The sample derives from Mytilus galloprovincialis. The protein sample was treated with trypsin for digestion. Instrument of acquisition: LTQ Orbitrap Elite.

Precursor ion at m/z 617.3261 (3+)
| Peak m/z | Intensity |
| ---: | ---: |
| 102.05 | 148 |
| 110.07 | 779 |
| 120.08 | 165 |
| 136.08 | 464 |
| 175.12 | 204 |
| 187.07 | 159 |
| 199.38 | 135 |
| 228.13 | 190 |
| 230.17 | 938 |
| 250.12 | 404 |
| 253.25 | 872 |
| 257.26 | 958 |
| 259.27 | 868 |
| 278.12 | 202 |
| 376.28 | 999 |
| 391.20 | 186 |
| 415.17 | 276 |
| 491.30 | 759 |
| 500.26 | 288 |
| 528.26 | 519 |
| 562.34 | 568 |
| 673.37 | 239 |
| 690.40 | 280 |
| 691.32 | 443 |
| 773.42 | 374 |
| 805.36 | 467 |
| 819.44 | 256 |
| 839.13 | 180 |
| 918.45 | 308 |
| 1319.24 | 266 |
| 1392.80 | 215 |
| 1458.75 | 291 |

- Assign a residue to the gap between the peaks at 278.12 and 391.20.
  Measured gap 113.08 versus residue mass 113.08: a match to leucine or isoleucine (L/I).

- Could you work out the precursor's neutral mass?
  Take the m/z, subtract 1.00728, multiply what remains by 3, and you get 1848.956 Da.

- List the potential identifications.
  NYLHYNLIEQADK[+229.1629] (99%)

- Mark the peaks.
  376.28: y1
230.17: whole tag
110.07: imm. H
491.30: y2
562.34: y3
528.26: b4
805.36: b6
136.08: imm. Y
691.32: b5
250.12: a2
918.45: b7
500.26: a4
690.40: y4
415.17: HYN internal
819.44: y5
673.37: y4-NH3
278.12: b2
228.13: NL internal
391.20: b3
187.07: AD internal
102.05: imm. E

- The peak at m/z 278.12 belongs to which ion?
  Ion: b2. m/z: 278.12. Corresponds to the first 2 residues (NY), charge 1+.

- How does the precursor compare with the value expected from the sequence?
  The calculated value is m/z 617.3264, and the resulting error is -0.4 ppm.